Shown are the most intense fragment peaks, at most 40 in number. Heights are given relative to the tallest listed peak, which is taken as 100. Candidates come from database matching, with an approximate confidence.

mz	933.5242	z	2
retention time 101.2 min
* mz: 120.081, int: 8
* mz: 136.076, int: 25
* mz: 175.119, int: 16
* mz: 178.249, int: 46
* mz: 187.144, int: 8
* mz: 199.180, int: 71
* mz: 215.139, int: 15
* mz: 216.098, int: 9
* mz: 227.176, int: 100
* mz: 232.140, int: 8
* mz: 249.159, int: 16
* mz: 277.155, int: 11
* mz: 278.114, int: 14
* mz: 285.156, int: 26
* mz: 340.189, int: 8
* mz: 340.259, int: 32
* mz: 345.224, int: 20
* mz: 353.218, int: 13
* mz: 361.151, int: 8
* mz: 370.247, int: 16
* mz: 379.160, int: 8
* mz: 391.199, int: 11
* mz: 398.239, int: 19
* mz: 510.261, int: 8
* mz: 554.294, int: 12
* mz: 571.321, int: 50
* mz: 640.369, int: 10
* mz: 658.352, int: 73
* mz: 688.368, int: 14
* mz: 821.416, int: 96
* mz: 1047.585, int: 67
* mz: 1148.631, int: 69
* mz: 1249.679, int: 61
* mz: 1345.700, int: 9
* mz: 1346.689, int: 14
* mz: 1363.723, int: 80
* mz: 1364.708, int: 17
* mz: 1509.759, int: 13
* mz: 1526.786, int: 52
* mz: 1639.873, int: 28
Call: LILYNTTILYSPELGR (confidence 0.99)
Share of listed intensity explained: 85%; Backbone bonds with an ion: 12 of 15
Assigned peaks:
* mz: 120.081, int: 8 (?)
* mz: 136.076, int: 25 (imm(Y))
* mz: 175.119, int: 16 (y1)
* mz: 178.249, int: 46 (?)
* mz: 187.144, int: 8 (internal-TI-CO)
* mz: 199.180, int: 71 (a2)
* mz: 215.139, int: 15 (internal-TI)
* mz: 216.098, int: 9 (internal-NT)
* mz: 227.176, int: 100 (b2)
* mz: 232.140, int: 8 (y2)
* mz: 249.159, int: 16 (internal-LY-CO)
* mz: 277.155, int: 11 (internal-LY)
* mz: 278.114, int: 14 (internal-YN)
* mz: 285.156, int: 26 (?)
* mz: 340.189, int: 8 (internal-PEL)
* mz: 340.259, int: 32 (b3)
* mz: 345.224, int: 20 (y3)
* mz: 353.218, int: 13 (?)
* mz: 361.151, int: 8 (internal-YNT-H2O)
* mz: 370.247, int: 16 (?)
* mz: 379.160, int: 8 (internal-YNT)
* mz: 391.199, int: 11 (internal-LYN)
* mz: 398.239, int: 19 (?)
* mz: 510.261, int: 8 (?)
* mz: 554.294, int: 12 (y5-NH3)
* mz: 571.321, int: 50 (y5)
* mz: 640.369, int: 10 (?)
* mz: 658.352, int: 73 (y6)
* mz: 688.368, int: 14 (?)
* mz: 821.416, int: 96 (y7)
* mz: 1047.585, int: 67 (y9)
* mz: 1148.631, int: 69 (y10)
* mz: 1249.679, int: 61 (y11)
* mz: 1345.700, int: 9 (y12-H2O)
* mz: 1346.689, int: 14 (y12-NH3)
* mz: 1363.723, int: 80 (y12)
* mz: 1364.708, int: 17 (?)
* mz: 1509.759, int: 13 (y13-NH3)
* mz: 1526.786, int: 52 (y13)
* mz: 1639.873, int: 28 (y14)

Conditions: The sample analysed here came from Moorella thermoacetica ATCC 39073. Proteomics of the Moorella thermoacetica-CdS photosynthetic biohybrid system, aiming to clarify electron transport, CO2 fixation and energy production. Experimental condition: strain: ATCC 39073. Proteins were digested with trypsin. For these measurements the instrument was Orbitrap Fusion Lumos and fragmentation was done by HCD.